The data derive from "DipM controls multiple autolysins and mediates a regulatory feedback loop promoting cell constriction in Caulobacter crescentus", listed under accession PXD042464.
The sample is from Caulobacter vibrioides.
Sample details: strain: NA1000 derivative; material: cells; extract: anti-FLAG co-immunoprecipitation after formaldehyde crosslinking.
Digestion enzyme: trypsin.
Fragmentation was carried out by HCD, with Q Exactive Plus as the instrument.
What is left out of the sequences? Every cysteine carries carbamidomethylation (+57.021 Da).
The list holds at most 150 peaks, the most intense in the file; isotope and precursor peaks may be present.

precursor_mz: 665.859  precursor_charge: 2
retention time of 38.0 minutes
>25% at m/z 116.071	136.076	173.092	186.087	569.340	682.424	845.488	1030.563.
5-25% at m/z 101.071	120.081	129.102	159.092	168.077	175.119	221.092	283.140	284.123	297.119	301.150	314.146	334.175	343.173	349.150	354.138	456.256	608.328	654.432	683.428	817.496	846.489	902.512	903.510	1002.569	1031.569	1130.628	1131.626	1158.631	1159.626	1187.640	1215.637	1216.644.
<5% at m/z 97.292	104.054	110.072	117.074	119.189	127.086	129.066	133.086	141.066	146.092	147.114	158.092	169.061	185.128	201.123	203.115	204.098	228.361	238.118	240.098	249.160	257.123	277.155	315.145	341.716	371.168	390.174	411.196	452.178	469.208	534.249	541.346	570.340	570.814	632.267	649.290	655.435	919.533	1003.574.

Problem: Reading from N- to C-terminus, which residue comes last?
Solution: Residue: proline (P).

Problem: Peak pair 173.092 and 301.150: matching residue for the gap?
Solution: Difference 128.058, in line with glutamine (Q) (residue mass 128.059).

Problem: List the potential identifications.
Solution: RADILLYGQQGP
Assignment confidence: confident, 99%

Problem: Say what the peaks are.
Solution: 173.092 (y2+) | 116.071 (y1+) | 682.424 (b6+) | 845.488 (b7+) | 136.076 (imm(Y)) | 1030.563 (b9+) | 186.087 (internal GQ) | 569.340 (b5+) | 1158.631 (b10+) | 101.071 (imm(Q)) | 283.140 (y3-H2O+) | 343.173 (b3+) | 1130.628 (a10+) | 902.512 (b8+) | 817.496 (a7+) | 284.123 (y3-NH3+) | 654.432 (a6+) | 683.428 (b6+ isotope) | 301.150 (y3+) | 1002.569 (a9+) | 846.489 (b7+ isotope) | 1159.626 (b10+ isotope) | 1031.569 (b9+ isotope) | 456.256 (b4+) | 349.150 (internal YGQ) | 608.328 (b11++) | 1215.637 (b11+) | 1131.626 (a10+ isotope) | 221.092 (internal YG) | 314.146 (internal GQQ) | 334.175 (internal LYG) | 903.510 (b8+ isotope) | 1216.644 (b11+ isotope) | 1003.574 (a9+ isotope) | 158.092 (internal GQ-CO) | 570.340 (b5+ isotope) | 257.123 (internal QQ) | 277.155 (internal LY) | 249.160 (internal LY-CO) | 341.716 (b6++) | 469.208 (y5-NH3+) | 371.168 (internal GQQG) | 570.814 (b10-H2O++) | 541.346 (a5+) | 632.267 (y6-NH3+) | 655.435 (a6+ isotope) | 649.290 (y6+) | 117.074 (y1+ isotope) | 411.196 (y4-H2O+)